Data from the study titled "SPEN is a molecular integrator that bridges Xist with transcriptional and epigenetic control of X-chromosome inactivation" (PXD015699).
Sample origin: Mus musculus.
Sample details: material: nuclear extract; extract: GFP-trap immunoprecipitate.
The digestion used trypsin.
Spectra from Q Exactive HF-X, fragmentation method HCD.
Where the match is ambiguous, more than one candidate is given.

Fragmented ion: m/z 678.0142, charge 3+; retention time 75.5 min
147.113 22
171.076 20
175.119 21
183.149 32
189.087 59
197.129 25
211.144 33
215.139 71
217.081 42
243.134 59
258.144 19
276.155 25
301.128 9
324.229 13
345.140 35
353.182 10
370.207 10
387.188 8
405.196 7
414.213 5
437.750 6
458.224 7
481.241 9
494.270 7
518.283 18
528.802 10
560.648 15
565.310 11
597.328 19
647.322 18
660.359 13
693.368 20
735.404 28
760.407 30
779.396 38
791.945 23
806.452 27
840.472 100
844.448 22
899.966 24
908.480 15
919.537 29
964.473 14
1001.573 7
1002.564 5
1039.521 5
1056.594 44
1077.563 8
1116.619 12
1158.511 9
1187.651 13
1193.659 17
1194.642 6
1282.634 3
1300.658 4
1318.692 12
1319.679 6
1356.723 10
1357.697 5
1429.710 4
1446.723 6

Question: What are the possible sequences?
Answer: SEQIQQMADKILELEEK
Reliability: high
Not ruled out: none in contention

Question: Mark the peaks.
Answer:
147.113 y1
189.087 a2
217.081 b2
258.144 y2-H2O
276.155 y2
345.140 b3
370.207 int(QIQ)
387.188 y3-H2O
405.196 y3
458.224 b4
518.283 y4
647.322 y5
760.407 y6
779.396 y13-NH3^2+
844.448 y14^2+
899.966 y15-NH3^2+
908.480 y15^2+
1116.619 y9
1187.651 y10
1318.692 y11

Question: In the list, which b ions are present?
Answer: b2, b3 and b4.

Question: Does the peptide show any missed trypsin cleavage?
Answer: Missed cleavage count: 1; located after K10.